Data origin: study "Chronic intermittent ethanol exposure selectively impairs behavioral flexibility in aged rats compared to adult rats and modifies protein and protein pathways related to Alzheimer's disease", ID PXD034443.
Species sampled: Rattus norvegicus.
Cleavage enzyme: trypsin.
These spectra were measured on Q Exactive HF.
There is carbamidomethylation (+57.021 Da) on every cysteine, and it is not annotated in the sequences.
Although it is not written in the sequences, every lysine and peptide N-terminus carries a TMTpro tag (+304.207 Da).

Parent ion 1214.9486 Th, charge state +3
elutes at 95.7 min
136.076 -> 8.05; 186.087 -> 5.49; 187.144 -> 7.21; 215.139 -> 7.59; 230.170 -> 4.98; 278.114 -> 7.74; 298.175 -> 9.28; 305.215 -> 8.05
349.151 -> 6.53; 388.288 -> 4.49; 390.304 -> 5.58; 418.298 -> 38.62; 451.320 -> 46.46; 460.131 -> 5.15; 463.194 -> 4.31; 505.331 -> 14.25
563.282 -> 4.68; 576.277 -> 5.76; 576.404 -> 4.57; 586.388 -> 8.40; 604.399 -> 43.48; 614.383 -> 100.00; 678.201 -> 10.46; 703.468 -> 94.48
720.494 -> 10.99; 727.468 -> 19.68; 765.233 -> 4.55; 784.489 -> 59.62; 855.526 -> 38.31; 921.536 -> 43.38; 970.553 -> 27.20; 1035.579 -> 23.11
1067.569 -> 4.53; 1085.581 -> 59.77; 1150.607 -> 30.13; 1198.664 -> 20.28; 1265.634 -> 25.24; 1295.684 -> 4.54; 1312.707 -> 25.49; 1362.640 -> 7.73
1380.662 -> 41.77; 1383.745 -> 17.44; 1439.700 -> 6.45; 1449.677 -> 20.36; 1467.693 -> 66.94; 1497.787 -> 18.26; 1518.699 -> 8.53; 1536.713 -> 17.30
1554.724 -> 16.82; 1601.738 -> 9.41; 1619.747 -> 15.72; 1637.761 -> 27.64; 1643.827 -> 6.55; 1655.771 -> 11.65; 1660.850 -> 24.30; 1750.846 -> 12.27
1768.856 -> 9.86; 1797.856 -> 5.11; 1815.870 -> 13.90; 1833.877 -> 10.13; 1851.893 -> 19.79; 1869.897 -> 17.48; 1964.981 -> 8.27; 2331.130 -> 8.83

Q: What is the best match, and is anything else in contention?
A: ISVVW(+31.99)NDDDSSTLTIYNANIDDAGIYK [high, 90%]

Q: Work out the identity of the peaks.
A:
136.076,imm(Y)
186.087,internal NA
187.144,internal TL-CO
215.139,internal TL
278.114,internal YN
305.215,intact tag
349.151,internal YNA
390.304,a1
418.298,b1
451.320,y1
460.131,internal NDDD
463.194,internal YNAN
505.331,b2
576.404,a3
586.388,b3-H2O
604.399,b3
614.383,y2
703.468,b4
727.468,y3
784.489,y4
855.526,y5
921.536,b5
970.553,y6
1035.579,b6
1067.569,y7-H2O
1085.581,y7
1150.607,b7
1198.664,y8
1265.634,b8
1295.684,y9-NH3
1312.707,y9
1362.640,b9-H2O
1380.662,b9
1383.745,y10
1439.700,a10
1449.677,b10-H2O
1467.693,b10
1497.787,y11
1536.713,b11-H2O
1554.724,b11
1637.761,b12-H2O
1643.827,y12-NH3
1655.771,b12
1660.850,y12
1750.846,b13-H2O
1768.856,b13
1851.893,b14-H2O
1869.897,b14
1964.981,b15-H2O
2331.130,b18

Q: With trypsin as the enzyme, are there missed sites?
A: There are none.

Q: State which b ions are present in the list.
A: b1, b2, b3, b4, b5, b6, b7, b8, b9, b10, b11, b12, b13, b14 and b18.

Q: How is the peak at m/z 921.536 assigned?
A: The ion at m/z 921.536 is b5, corresponding to the first 5 residues (ISVVW), charge 1+.